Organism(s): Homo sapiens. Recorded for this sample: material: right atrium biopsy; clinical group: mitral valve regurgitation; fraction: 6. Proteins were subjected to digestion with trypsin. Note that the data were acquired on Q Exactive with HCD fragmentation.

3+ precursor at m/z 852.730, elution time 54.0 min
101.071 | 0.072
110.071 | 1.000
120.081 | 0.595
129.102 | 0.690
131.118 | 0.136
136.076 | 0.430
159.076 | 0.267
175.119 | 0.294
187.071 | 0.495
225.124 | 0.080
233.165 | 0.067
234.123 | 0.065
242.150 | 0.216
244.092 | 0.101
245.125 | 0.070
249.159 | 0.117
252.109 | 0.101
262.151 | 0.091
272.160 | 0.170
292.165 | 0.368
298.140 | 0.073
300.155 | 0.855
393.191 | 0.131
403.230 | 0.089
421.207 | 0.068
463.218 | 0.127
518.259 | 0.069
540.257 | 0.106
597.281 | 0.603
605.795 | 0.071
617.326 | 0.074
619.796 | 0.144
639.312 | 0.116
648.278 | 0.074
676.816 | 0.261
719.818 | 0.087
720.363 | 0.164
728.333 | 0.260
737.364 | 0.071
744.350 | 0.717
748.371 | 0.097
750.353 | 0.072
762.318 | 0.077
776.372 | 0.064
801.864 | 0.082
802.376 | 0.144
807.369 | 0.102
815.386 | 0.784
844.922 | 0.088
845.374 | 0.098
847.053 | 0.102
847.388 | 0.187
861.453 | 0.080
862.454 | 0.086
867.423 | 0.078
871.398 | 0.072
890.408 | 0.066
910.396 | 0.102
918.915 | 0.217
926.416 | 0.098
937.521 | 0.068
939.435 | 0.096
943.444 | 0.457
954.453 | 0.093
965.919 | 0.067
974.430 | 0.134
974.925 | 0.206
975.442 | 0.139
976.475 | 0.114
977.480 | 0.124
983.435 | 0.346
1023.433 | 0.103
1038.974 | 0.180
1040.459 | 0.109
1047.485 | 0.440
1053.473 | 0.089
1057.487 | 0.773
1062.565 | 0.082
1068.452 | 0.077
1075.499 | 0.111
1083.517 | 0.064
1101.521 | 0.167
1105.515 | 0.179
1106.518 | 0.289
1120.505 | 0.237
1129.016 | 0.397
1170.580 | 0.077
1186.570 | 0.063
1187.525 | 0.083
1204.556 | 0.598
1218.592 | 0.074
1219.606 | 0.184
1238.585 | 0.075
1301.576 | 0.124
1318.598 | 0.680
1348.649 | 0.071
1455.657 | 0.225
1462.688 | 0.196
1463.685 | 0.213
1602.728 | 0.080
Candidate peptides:
1. DAIYKEFSFHNFNQAFGFMSR | confident, 99%
Mods: none; Elemental formula: C119H162N30O32S; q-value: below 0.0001; Protein: Pterin-4-alpha-carbinolamine dehydratase 2 (PCBD2, Q9H0N5); Measured neutral mass: 2555.168 Da
Fragment ions: y1 +R 175.12, y2 +S 262.15, y3 +M 393.19, y4 +F 540.26, y5 +G 597.28, y6 +F 744.35, y7 +A 815.39, y8 +Q 943.44, y9 +N 1057.49, y10 +F 1204.56, y11 +N 1318.60, y12 +H 1455.66, y12^2 728.33, y13 +F 1602.73, y13^2 801.86, y14^2 +S 845.37, y15^2 +F 918.92, y16^2 +E 983.44, y17^2 +K 1047.49, y18^2 +Y 1129.02, b2 +DA 187.07, b3 +I 300.16, b4 +Y 463.22, b7 +KEF 867.42, b8 +S 954.45, b9 +F 1101.52, b10 +H 1238.59, b10^2 619.80, b11^2 +N 676.82, b12^2 +F 750.35, b13^2 +N 807.37, b14^2 +Q 871.40, y2-NH3 245.13, y8-NH3 926.42, y9-NH3 1040.46, y10-NH3 1187.53, y11-NH3 1301.58, y12-NH3^2 719.82, y15-NH3^2 910.40, y16-H2O^2 974.43, y16-NH3^2 974.93, y17-NH3^2 1038.97, y18-NH3^2 1120.51, b9-H2O 1083.52, a2 159.08, a3 272.16, p-NH3^3 847.05, int(HN) 252.11, int(YK) 292.17, int(YKE) 421.21, Q immonium 101.07, H immonium 110.07, F immonium 120.08, Y immonium 136.08, p-NH3^3 isotope 847.39